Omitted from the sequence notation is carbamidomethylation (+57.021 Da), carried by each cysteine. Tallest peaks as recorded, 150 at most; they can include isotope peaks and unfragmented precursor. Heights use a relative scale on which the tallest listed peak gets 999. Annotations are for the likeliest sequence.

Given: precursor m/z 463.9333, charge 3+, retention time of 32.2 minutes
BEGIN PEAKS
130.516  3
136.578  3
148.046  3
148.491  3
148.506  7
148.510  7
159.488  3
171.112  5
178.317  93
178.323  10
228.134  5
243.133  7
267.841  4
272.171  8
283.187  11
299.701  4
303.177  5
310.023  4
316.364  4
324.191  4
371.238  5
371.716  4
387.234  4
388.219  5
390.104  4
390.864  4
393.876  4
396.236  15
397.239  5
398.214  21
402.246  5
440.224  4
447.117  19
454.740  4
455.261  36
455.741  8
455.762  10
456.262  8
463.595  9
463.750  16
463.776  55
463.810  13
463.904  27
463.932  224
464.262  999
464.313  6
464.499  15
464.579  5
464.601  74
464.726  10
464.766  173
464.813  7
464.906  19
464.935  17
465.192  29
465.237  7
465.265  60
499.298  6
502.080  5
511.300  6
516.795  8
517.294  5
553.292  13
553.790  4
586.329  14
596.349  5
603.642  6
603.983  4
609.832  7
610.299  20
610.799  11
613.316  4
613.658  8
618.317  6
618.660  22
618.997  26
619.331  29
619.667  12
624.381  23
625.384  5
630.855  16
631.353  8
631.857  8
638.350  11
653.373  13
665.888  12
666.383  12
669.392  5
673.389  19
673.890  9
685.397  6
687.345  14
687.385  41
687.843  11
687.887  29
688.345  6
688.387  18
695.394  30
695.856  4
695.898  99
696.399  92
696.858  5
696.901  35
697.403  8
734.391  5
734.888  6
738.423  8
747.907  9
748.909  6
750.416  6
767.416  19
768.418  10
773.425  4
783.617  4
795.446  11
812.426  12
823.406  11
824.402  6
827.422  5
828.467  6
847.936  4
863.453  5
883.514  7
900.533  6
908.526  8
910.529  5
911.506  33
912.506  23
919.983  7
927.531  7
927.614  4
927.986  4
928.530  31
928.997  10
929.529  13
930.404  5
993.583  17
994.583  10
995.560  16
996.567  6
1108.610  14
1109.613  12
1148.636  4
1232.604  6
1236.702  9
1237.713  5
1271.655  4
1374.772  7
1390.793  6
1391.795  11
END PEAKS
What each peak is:
- y3^2 +PPK, 171.11
- y7, 669.39
- z4, 396.24
- z6 +LS, 596.35
- z7 +G, 653.37
- z8 +N, 767.42
- z10 +LI, 993.58
- z11 +D, 1108.61
- z12 +K, 1236.70
- c2 +HK, 283.19
- c3 +D, 398.21
- c4 +L, 511.30
- c5 +I, 624.38
- c6 +N, 738.42
- c7 +G, 795.45
- c8 +L, 908.53
- c9 +S, 995.56
- c12^2 +APP, 630.86
- y3-NH3, 324.19
- z8+H, 768.42
- z11+H, 1109.61
- z12+H, 1237.71
- precursor^3, 463.93
- precursor^2, 695.39
- z4 iso1, 397.24
- c5 iso1, 625.38
- c12^2 iso1, 631.35
- c12^2 iso2, 631.86
- z10 iso1, 994.58
- c9 iso1, 996.57
Proposed peptide: HKDLINGLSAPPK, 0.99
PTMs: none
Molecular formula: C62H104N18O18
Monoisotopic mass: 1388.7776 Da
Backbone bonds with an ion: 11 of 12

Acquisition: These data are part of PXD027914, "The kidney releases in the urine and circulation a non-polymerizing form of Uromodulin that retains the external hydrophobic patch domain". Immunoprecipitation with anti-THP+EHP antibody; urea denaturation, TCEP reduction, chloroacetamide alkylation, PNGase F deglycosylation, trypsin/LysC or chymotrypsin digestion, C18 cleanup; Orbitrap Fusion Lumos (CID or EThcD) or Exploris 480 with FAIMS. The sample: organism: Homo sapiens; method: Orbitrap Fusion Lumos, trypsin digest, EThcD. Protease for the digest: trypsin. The fragmentation method was EThcD.